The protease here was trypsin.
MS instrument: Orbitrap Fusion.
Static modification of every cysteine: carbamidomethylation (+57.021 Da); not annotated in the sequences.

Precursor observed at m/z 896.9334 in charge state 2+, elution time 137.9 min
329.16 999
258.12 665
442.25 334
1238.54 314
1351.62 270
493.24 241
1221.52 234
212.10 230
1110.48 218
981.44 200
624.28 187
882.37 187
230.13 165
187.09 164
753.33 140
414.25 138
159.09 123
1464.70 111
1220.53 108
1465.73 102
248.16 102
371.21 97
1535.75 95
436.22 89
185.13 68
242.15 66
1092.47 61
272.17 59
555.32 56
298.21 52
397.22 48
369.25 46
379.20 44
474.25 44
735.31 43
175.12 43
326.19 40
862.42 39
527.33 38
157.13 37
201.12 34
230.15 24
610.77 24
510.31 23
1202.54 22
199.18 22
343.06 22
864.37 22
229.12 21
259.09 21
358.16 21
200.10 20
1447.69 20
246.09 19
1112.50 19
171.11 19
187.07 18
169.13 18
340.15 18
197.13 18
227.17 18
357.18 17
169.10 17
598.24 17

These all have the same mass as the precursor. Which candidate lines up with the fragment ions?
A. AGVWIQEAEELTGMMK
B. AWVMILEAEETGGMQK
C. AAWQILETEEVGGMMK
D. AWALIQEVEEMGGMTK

Answer: D
Counting the matched b and y ions gives 0 for A, 2 for B, 4 for C and 17 for D.

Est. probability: 99%
Peaks accounted for: {"157.13": "internal-AL-CO", "159.09": "W immonium", "185.13": "internal-AL", "199.18": "internal-LI-CO", "201.12": "internal-EV-CO", "227.17": "internal-LI", "229.12": "internal-EV", "230.13": "a2", "230.15": "y2-H2O", "242.15": "internal-IQ", "246.09": "internal-MGG", "248.16": "y2", "258.12": "b2", "259.09": "internal-EE", "298.21": "internal-ALI", "329.16": "b3", "340.15": "internal-EVE-H2O", "357.18": "internal-QEV", "358.16": "internal-EVE", "371.21": "internal-WAL", "379.20": "y3", "414.25": "a4", "436.22": "y4", "442.25": "b4", "493.24": "y5", "527.33": "a5", "555.32": "b5", "610.77": "y11-H2O++", "624.28": "y6", "735.31": "y7-H2O", "753.33": "y7", "882.37": "y8", "981.44": "y9", "1092.47": "y10-H2O", "1110.48": "y10", "1220.53": "y11-H2O", "1221.52": "y11-NH3", "1238.54": "y11", "1351.62": "y12", "1464.70": "y13", "1535.75": "y14"}